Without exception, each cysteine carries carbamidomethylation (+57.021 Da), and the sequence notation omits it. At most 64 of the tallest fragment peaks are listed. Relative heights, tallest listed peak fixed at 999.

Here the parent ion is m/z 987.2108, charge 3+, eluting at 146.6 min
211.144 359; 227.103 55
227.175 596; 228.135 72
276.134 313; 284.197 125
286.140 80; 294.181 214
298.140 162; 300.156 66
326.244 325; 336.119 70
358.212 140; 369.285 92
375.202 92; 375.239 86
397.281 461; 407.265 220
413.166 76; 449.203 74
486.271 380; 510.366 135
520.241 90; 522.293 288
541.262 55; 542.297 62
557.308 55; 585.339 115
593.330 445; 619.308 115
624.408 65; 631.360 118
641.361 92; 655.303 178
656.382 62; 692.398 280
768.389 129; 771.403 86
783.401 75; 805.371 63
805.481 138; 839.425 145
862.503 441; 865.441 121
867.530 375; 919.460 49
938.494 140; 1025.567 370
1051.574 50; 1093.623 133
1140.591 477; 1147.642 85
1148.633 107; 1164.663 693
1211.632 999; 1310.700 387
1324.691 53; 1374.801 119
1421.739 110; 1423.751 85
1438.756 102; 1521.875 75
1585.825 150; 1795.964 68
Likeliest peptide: IIVAINKDPEAPIFQVADYGLVADLFK, probability 99%
Elemental formula: C140H219N31O39; Mass error: -0.0 ppm; Intensity explained: 84%; Bond coverage: 22 of 26; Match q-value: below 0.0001; Protein: Electron transfer flavoprotein subunit alpha (etfa, A0A8C4FC33); Species: Dicentrarchus labrax; Residues whose order the peaks leave open: K7-D8, P9-E10, F26-K27
Labelled peaks:
211.144  int(PI)
227.103  int(PE)
227.175  b2
228.135  int(IN)
276.134  int(FQ)
284.197  int(IVA)
286.140  int(VAD)
294.181  y2
298.140  int(PEA)
300.156  int(ADL)
326.244  b3
336.119  int(DYG)
358.212  int(PIF)
369.285  a4
375.202  int(FQV)
397.281  b4
407.265  y3
413.166  int(DPEA)
449.203  int(VADY)
486.271  int(PIFQ)
510.366  b5
522.293  y4
585.339  int(PIFQV)
593.330  y5
624.408  b6
631.360  b12^2+
692.398  y6
805.481  y7
862.503  y8
867.530  b8
1025.567  y9
1093.623  b10
1140.591  y10
1147.642  b11-NH3
1164.663  b11
1211.632  y11
1310.700  y12
1374.801  b13
1421.739  y13-NH3
1438.756  y13
1521.875  b14
1585.825  y14
1795.964  y16

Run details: The sample was taken from Dicentrarchus labrax. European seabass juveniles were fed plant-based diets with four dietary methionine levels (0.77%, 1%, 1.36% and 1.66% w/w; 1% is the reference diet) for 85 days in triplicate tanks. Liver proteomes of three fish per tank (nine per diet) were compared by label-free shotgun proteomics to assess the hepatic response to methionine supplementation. Recorded for this sample: material: liver; time: 85 days of feeding. The peptides come from proteins digested with trypsin. Measurements were performed with Q Exactive as the instrument.